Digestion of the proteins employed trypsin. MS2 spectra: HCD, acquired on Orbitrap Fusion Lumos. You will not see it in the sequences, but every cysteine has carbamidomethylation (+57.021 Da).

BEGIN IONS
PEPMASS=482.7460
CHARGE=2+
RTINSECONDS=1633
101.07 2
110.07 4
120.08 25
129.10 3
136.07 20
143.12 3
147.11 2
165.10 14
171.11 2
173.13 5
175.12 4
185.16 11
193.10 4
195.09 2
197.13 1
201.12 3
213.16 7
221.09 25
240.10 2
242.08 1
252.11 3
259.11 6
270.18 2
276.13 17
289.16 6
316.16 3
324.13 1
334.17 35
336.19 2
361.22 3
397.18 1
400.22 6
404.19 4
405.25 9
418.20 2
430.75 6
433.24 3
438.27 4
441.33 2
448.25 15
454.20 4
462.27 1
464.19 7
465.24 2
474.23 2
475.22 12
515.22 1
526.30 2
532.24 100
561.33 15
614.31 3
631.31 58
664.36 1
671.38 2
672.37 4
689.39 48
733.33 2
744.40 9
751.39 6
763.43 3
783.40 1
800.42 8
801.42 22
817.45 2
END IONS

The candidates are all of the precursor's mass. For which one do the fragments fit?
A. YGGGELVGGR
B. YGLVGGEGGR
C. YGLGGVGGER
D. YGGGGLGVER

B
Matches (b and y ions) = 6 for A, 11 for B, 8 for C and 4 for D.

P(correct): 99%
Matched peaks:
imm(Y): 136.07
internal-GL-28: 143.12
internal-GL: 171.11
y1: 175.12
internal-LV-28: 185.16
a2: 193.10
internal-LV: 213.16
b2: 221.09
internal-GLV: 270.18
y7^2+: 316.16
b3: 334.17
a4: 405.25
y4: 418.20
b4: 433.24
precursor-17^2+: 474.23
y5: 475.22
y6-17: 515.22
y6: 532.24
y7: 631.31
y8: 744.40
y9: 801.42